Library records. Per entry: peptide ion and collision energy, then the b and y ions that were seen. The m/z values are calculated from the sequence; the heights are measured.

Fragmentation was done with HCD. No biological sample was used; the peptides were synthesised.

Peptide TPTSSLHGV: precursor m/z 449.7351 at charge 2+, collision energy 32
118.086 3 y1
175.108 9 y2
199.108 42 b2
300.155 4 b3
312.167 89 y3
350.685 1 y7^2+
362.685 6 b7^2+
387.187 1 b4
391.196 4 b8^2+
399.211 100 y8^2+
474.219 2 b5
512.283 18 y5
587.304 4 b6
599.315 62 y6
700.362 88 y7
797.415 14 y8

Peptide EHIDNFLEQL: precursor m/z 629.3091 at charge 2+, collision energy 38
132.102 27 y1
260.160 16 y2
267.109 67 b2
380.193 40 b3
495.220 18 b4
609.263 53 b5
756.331 100 b6
869.415 24 b7
998.458 9 b8

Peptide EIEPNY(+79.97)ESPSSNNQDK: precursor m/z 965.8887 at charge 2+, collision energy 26
243.134 3 b2
262.140 1 y2
372.177 1 b3
504.241 2 y4
618.284 2 y5
705.316 2 y6
780.304 100 y13^2+
792.348 1 y7
844.825 12 y14^2+
889.401 15 y8
955.344 2 b7
976.433 10 y9
1042.376 2 b8
1105.476 6 y10
1348.505 1 y11
1559.601 5 y13

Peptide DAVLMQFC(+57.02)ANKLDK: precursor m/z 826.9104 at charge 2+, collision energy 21
147.113 23 y1
262.140 54 y2
286.140 88 b3
375.224 38 y3
399.224 63 b4
530.264 16 b5
627.802 52 y10^2+
658.323 19 b6
684.344 100 y11^2+
733.878 52 y12^2+
769.397 24 y13^2+
805.391 51 b7
848.429 43 y7
995.498 72 y8
1123.556 92 y9
1254.597 66 y10
1367.681 49 y11

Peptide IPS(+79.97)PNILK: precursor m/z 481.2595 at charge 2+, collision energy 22
147.113 5 y1
211.144 4 b2
260.197 3 y2
378.142 4 b3
424.717 100 y7^2+
584.377 6 y5
589.238 2 b5
702.322 4 b6
751.375 5 y6
815.406 4 b7
848.428 13 y7

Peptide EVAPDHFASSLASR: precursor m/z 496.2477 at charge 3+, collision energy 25
175.119 2 y1
223.640 4 y4^2+
229.118 8 b2
262.151 7 y2
267.156 2 y5^2+
300.155 1 b3
310.672 3 y6^2+
333.188 38 y3
446.272 16 y4
488.254 16 y9^2+
533.304 15 y5
545.767 10 y10^2+
594.294 99 y11^2+
620.336 21 y6
629.812 100 y12^2+
679.347 3 y13^2+
691.373 11 y7
838.442 8 y8
975.501 2 y9

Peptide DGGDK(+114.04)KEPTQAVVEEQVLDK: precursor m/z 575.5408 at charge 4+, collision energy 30
147.113 33 y1
173.056 6 b2
262.140 38 y2
375.224 49 y3
390.851 5 b10^3+
474.292 52 y4
585.773 24 b10^2+
602.351 32 y5
621.291 100 b11^2+
642.313 7 b17^3+
670.826 99 b12^2+
715.337 7 b6
720.360 32 b13^2+
731.393 47 y6
784.881 25 b14^2+
844.380 20 b7
849.402 14 b15^2+
860.436 55 y7
959.504 42 y8